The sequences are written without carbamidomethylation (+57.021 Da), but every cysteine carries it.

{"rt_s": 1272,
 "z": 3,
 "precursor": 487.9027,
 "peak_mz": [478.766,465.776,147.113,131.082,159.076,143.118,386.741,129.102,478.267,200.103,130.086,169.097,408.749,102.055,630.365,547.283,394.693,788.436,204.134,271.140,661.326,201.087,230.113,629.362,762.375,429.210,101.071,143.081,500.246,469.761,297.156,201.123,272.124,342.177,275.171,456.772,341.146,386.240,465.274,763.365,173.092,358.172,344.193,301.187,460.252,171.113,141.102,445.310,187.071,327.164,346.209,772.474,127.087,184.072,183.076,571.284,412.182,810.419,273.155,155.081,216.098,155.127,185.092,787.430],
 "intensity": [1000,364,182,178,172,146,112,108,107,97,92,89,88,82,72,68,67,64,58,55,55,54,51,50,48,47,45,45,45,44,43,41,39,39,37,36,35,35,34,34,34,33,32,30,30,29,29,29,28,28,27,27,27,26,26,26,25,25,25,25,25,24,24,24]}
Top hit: SAAQAAAQ[Deamidated]TNSNAAGK
ID confidence: firm
Elemental formula: C57H96N20O25 | Monoisotopic mass: 1460.6855 Da | Mass error: +0.5 ppm | Intensity explained: 34% | Bond coverage: 14 of 15 | Taxon: Homo sapiens | Measured neutral mass: 1460.686 Da | Residues whose order the peaks leave open: S1-A2
Ion assignments: imm. Q 101.071, y1-18 129.102, y1-17 130.086, a2 131.082, y1 147.113, b2 159.076, internal-AAG 200.103, y2 204.134, b3 230.113, internal-AAQ 271.140, internal-AAQ[Deamidated] 272.124, y3 275.171, b4-17 341.146, internal-AAQA 342.177, y4 346.209, b4 358.172, b5-17 412.182, b5 429.210, y5 460.252, b6 500.246, y6 547.283, b7 571.284, y7 661.326, y8 762.375

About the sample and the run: Sample species: Homo sapiens. Conditions of this sample: material: cells; strain: 143B.TK- and its rho0 derivative (mixed); method: SILAC labelling, Q Exactive; silac mix: rho0 cells versus parental 143B.TK- cells. The enzyme used for digestion was trypsin. These are HCD spectra.